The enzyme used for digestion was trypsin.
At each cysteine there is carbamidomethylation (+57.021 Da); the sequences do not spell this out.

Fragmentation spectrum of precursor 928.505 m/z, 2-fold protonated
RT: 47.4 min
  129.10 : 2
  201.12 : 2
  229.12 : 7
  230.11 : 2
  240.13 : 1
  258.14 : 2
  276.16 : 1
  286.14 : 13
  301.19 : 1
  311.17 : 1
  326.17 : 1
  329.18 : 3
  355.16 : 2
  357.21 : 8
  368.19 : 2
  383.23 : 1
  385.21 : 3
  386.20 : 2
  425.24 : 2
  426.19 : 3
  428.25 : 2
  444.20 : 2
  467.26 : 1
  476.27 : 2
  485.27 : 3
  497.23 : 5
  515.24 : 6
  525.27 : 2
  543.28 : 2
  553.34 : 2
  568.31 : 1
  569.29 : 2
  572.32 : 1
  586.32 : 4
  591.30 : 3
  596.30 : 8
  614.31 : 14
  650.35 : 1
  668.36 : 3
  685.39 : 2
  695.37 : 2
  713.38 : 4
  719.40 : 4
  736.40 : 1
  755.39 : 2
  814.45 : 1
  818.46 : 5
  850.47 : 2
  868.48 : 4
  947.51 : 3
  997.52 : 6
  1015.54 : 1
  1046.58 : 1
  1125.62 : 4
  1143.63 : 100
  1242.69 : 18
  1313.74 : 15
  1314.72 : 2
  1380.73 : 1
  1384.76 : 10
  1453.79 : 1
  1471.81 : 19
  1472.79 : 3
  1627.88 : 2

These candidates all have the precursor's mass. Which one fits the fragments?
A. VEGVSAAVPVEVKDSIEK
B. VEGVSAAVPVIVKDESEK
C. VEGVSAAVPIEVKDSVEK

A. Tally of matched b and y ions: 23 for A, 18 for B and 17 for C.

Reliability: 0.99
Ion assignments: 276.16 = y2+, 476.27 = y4+, 591.30 = y5+, 719.40 = y6+, 818.46 = y7+, 947.51 = y8+, 1046.58 = y9+, 1143.63 = y10+, 572.32 = y10++, 1242.69 = y11+, 1313.74 = y12+, 1384.76 = y13+, 1471.81 = y14+, 736.40 = y14++, 1627.88 = y16+, 814.45 = y16++, 229.12 = b2+, 286.14 = b3+, 385.21 = b4+, 543.28 = b6+, 614.31 = b7+, 713.38 = b8+, 1380.73 = b14+, 1125.62 = y10-H2O+, 1453.79 = y14-H2O+, 525.27 = b6-H2O+, 596.30 = b7-H2O+, 695.37 = b8-H2O+, 201.12 = a2+, 258.14 = a3+, 357.21 = a4+, 586.32 = a7+, 685.39 = a8+, 230.11 = int SAA, 326.17 = int PVE, 329.18 = int VSAA, 425.24 = int VPVE, 553.34 = int PVEVK, 668.36 = int PVEVKD